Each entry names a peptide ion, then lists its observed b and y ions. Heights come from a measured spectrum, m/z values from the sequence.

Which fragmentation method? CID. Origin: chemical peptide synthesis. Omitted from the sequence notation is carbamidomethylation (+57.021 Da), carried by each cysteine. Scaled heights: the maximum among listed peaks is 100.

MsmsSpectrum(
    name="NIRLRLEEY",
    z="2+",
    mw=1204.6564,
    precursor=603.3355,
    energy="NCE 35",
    Mz=[182.0812, 228.1343, 249.1634, 311.1237, 327.2139, 355.1794, 383.7560, 384.2354, 440.1664, 448.2773, 489.7720, 497.3195, 512.7985, 546.3140, 553.2504, 653.4205, 709.3515, 766.5046, 822.4356, 895.5472, 978.5367, 1024.5898],
    relInt=[6, 3, 1, 4, 14, 1, 14, 14, 3, 58, 10, 4, 100, 7, 3, 3, 6, 1, 22, 4, 1, 5],
    ion=["y1", "b2", "b4 2+", "y2", "b5 2+", "y5 2+", "b6 2+", "b3", "y3", "b7 2+", "y7 2+", "b4", "b8 2+", "y8 2+", "y4", "b5", "y5", "b6", "y6", "b7", "y7", "b8"]
)

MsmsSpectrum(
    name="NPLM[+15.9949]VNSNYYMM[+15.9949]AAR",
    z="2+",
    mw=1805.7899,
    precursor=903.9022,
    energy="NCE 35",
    Mz=[317.1932, 325.1870, 461.2015, 464.2286, 472.2224, 518.2230, 561.7390, 571.2908, 595.2690, 618.7604, 668.2947, 685.3338, 741.8124, 758.3324, 772.3658, 798.3544, 846.8807, 886.4088, 921.3958, 1035.4386, 1049.4720, 1122.4707, 1212.5354, 1236.5135, 1335.5820, 1343.5759, 1482.6174, 1490.6113, 1561.6484, 1595.7015, 1632.6855],
    relInt=[7, 10, 1, 11, 22, 1, 1, 27, 30, 1, 4, 13, 9, 44, 18, 42, 100, 89, 23, 28, 12, 35, 8, 93, 59, 7, 43, 5, 3, 3, 8],
    ion=["y3", "b3", "y7 2+", "y4", "b4", "y8 2+", "y9 2+", "b5", "y5", "y10 2+", "y11 2+", "b6", "y12 2+", "y6", "b7", "y13 2+", "y14 2+", "b8", "y7", "y8", "b9", "y9", "b10", "y10", "y11", "b11", "y12", "b12", "b13", "y13", "b14"]
)

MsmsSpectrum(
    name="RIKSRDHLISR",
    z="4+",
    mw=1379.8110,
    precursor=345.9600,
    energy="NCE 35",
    Mz=[175.1190, 188.1212, 209.1309, 243.1634, 244.6632, 247.4732, 252.8207, 262.1510, 270.1924, 298.5070, 299.5069, 313.1927, 321.2139, 336.2017, 370.7061, 371.2159, 373.8964, 375.2350, 378.7274, 408.9106, 447.2568, 448.7567, 485.3195, 488.3191, 492.2727, 503.7989, 556.3202, 603.8569, 612.8622, 625.3780, 756.4475],
    relInt=[23, 4, 4, 5, 31, 5, 7, 63, 4, 21, 14, 31, 34, 100, 6, 9, 21, 80, 22, 13, 77, 7, 1, 9, 6, 38, 3, 2, 14, 1, 1],
    ion=["y1", "y3 2+", "y5 3+", "b4 2+", "y4 2+", "y6 3+", "b6 3+", "y2", "b2", "b7 3+", "y7 3+", "y5 2+", "b5 2+", "b8 3+", "y6 2+", "y9 3+", "b9 3+", "y3", "b6 2+", "y10 3+", "b7 2+", "y7 2+", "b4", "y4", "y8 2+", "b8 2+", "y9 2+", "b10 2+", "y10 2+", "y5", "b6"]
)

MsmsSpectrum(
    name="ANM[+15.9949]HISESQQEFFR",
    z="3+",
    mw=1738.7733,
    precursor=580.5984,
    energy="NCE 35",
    Mz=[175.1190, 186.0873, 235.1315, 292.1365, 322.1874, 333.1227, 335.6525, 363.6821, 400.1738, 427.7114, 443.6898, 469.2558, 470.1816, 471.2274, 507.7191, 535.7487, 571.7484, 579.2647, 583.2657, 598.2984, 635.8068, 636.2697, 670.2977, 704.3362, 709.8039, 726.3569, 777.8539, 783.3381, 799.3403, 834.8754, 854.4155, 886.3723, 941.4476, 1014.4309, 1070.4901, 1142.4895, 1157.5222, 1271.5321],
    relInt=[5, 1, 2, 1, 23, 1, 2, 10, 11, 9, 18, 62, 22, 22, 45, 3, 65, 1, 3, 81, 2, 51, 11, 3, 18, 100, 6, 16, 33, 1, 9, 12, 7, 13, 1, 1, 1, 1],
    ion=["y1", "b2", "y3 2+", "b5 2+", "y2", "b3", "b6 2+", "y5 2+", "b7 2+", "y6 2+", "b8 2+", "y3", "b4", "y7 2+", "b9 2+", "y8 2+", "b10 2+", "y9 2+", "b5", "y4", "y10 2+", "b11 2+", "b6", "y11 2+", "b12 2+", "y5", "y12 2+", "b13 2+", "b7", "y13 2+", "y6", "b8", "y7", "b9", "y8", "b10", "y9", "b11"]
)

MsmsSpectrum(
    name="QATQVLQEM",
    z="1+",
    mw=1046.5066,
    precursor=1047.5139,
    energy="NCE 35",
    Mz=[301.1506, 407.1595, 429.2092, 520.2435, 528.2776, 619.3120, 641.3617, 747.3705, 769.4203, 848.4182, 898.4629, 919.4553],
    relInt=[2, 7, 6, 12, 26, 10, 53, 12, 67, 25, 100, 4],
    ion=["b3", "y3", "b4", "y4", "b5", "y5", "b6", "y6", "b7", "y7", "b8", "y8"]
)

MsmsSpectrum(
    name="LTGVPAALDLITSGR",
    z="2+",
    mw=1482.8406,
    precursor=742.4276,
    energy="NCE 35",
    Mz=[215.1390, 232.1404, 272.1605, 319.1725, 371.2289, 420.2201, 437.7533, 468.2816, 473.2718, 533.3042, 539.3188, 557.3168, 606.8510, 610.3559, 635.3617, 646.3882, 685.8856, 723.4399, 761.4152, 838.4669, 874.4993, 945.5364, 951.5510, 1016.5735, 1064.6350, 1113.6262, 1165.6827, 1212.6947, 1252.7147, 1269.7162, 1309.7362, 1370.7638],
    relInt=[1, 1, 2, 1, 14, 4, 1, 1, 1, 2, 1, 28, 1, 2, 1, 2, 1, 2, 4, 1, 5, 3, 1, 2, 2, 100, 1, 1, 1, 2, 1, 1],
    ion=["b2", "y2", "b3", "y3", "b4", "y4", "y8 2+", "b5", "y9 2+", "y5", "b6", "y11 2+", "y12 2+", "b7", "y13 2+", "y6", "y14 2+", "b8", "y7", "b9", "y8", "y9", "b10", "y10", "b11", "y11", "b12", "y12", "b13", "y13", "b14", "y14"]
)

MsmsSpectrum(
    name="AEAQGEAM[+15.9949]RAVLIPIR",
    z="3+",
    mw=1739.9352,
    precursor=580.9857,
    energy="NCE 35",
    Mz=[175.1190, 193.1315, 201.0870, 249.6736, 272.1241, 288.2030, 306.2156, 385.2558, 391.2683, 400.1827, 457.2041, 469.3189, 480.7138, 498.3398, 516.2324, 542.8366, 565.7666, 586.2467, 611.4239, 622.3086, 642.8765, 657.2839, 671.3872, 678.8506, 710.4923, 727.3770, 735.4165, 770.9351, 781.5294, 783.9191, 804.3193, 835.4564, 960.4203, 1031.4575, 1130.5259, 1243.6100],
    relInt=[1, 1, 12, 1, 6, 1, 1, 27, 1, 5, 3, 5, 6, 26, 21, 13, 71, 1, 55, 43, 12, 3, 87, 24, 11, 3, 39, 100, 3, 4, 2, 13, 1, 2, 1, 1],
    ion=["y1", "y3 2+", "b2", "y4 2+", "b3", "y2", "y5 2+", "y3", "y7 2+", "b4", "b5", "y8 2+", "b9 2+", "y4", "b10 2+", "y9 2+", "b11 2+", "b6", "y5", "b12 2+", "y11 2+", "b7", "y12 2+", "b13 2+", "y6", "b14 2+", "y13 2+", "y14 2+", "y7", "b15 2+", "b8", "y15 2+", "b9", "b10", "b11", "b12"]
)

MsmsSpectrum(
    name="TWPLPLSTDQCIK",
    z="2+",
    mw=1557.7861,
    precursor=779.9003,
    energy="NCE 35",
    Mz=[260.1969, 288.1343, 385.1870, 420.2275, 426.2000, 498.2711, 531.2684, 548.2861, 587.8105, 595.3239, 636.3369, 663.3130, 708.4079, 729.3765, 764.3607, 795.4399, 851.3928, 896.4876, 964.4768, 1011.5146, 1061.5295, 1139.5731, 1174.6136, 1271.6664, 1299.6038, 1412.6879],
    relInt=[3, 11, 2, 1, 1, 6, 18, 2, 1, 1, 100, 1, 1, 2, 2, 1, 4, 1, 1, 1, 39, 1, 2, 34, 1, 1],
    ion=["y2", "b2", "b3", "y3", "y7 2+", "b4", "y9 2+", "y4", "y10 2+", "b5", "y11 2+", "y5", "b6", "y12 2+", "y6", "b7", "y7", "b8", "y8", "b9", "y9", "b10", "y10", "y11", "b11", "b12"]
)

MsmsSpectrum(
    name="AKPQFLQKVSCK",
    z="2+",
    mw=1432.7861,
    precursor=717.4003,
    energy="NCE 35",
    Mz=[297.1921, 307.1435, 343.2052, 375.2024, 394.1755, 407.2345, 425.2507, 471.2820, 493.2439, 505.2786, 520.8162, 564.3322, 569.3079, 572.3191, 617.8343, 621.3389, 644.3475, 681.8818, 685.4032, 749.3975, 813.4617, 862.4815, 941.5567, 1009.5499, 1040.6251, 1127.6571, 1137.6085, 1234.6613, 1287.6877],
    relInt=[1, 1, 1, 1, 4, 1, 1, 1, 2, 1, 1, 1, 1, 1, 100, 2, 2, 2, 2, 2, 1, 3, 1, 6, 3, 1, 1, 8, 1],
    ion=["b3", "y2", "b6 2+", "y6 2+", "y3", "b7 2+", "b4", "b8 2+", "y4", "y8 2+", "b9 2+", "b10 2+", "y9 2+", "b5", "y10 2+", "y5", "b11 2+", "y11 2+", "b6", "y6", "b7", "y7", "b8", "y8", "b9", "b10", "y9", "y10", "b11"]
)

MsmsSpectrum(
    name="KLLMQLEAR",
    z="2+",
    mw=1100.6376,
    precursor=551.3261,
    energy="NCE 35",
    Mz=[175.1190, 242.1863, 246.1561, 308.6743, 355.2704, 364.2304, 374.1945, 375.1987, 428.7517, 486.3109, 487.2786, 488.2827, 614.3694, 616.3413, 727.4535, 747.3818, 856.4961, 860.4658, 927.5332, 973.5499],
    relInt=[3, 6, 41, 1, 7, 1, 1, 8, 1, 11, 5, 15, 4, 24, 5, 55, 48, 100, 6, 64],
    ion=["y1", "b2", "y2", "y5 2+", "b3", "b6 2+", "y6 2+", "y3", "b7 2+", "b4", "y8 2+", "y4", "b5", "y5", "b6", "y6", "b7", "y7", "b8", "y8"]
)

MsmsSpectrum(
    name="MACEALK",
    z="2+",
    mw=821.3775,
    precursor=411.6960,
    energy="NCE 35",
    Mz=[147.1128, 203.0849, 260.1969, 310.6573, 331.2340, 346.1758, 363.1155, 460.2766, 492.1581, 563.1953, 620.3073, 676.2793, 691.3444],
    relInt=[8, 24, 3, 6, 5, 3, 7, 11, 2, 4, 100, 11, 75],
    ion=["y1", "b2", "y2", "y5 2+", "y3", "y6 2+", "b3", "y4", "b4", "b5", "y5", "b6", "y6"]
)